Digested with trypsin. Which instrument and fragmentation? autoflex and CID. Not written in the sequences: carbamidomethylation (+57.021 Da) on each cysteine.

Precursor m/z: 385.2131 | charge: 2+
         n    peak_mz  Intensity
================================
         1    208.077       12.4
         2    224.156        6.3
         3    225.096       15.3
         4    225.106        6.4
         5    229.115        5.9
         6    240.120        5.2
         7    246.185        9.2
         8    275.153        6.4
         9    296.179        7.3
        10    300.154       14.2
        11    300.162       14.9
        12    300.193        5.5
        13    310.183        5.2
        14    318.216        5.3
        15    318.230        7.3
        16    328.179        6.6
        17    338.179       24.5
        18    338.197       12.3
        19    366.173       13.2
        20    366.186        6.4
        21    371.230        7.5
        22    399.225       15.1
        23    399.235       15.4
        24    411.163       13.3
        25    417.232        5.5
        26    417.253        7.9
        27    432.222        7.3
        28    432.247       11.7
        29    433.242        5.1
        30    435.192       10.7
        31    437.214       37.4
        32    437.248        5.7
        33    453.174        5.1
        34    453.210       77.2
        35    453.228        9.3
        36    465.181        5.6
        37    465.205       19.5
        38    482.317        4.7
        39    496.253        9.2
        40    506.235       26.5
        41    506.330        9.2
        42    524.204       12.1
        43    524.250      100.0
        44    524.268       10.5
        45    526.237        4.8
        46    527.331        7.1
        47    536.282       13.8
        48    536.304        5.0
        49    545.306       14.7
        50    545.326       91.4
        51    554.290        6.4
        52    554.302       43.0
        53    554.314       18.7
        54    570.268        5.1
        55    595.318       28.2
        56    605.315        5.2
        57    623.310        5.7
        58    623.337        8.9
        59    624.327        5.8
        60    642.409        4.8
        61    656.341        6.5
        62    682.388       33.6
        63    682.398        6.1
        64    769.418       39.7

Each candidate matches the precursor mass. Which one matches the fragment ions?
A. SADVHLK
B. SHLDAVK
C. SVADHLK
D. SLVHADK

Answer: B
Matched b and y ions per candidate: 2 for A, 9 for B, 2 for C and 4 for D.

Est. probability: 98%
Ions assigned: 246.185 y2, 432.247 y4, 545.326 y5, 682.388 y6, 225.096 b2, 338.179 b3, 453.210 b4, 524.250 b5, 623.310 b6, 300.193 y3-17, 435.192 b4-18, 506.235 b5-18, 605.315 b6-18, 310.183 a3, 496.253 a5, 595.318 a6, 769.418 precursor, 300.154 int LDA, 399.225 int LDAV, 437.214 int HLDA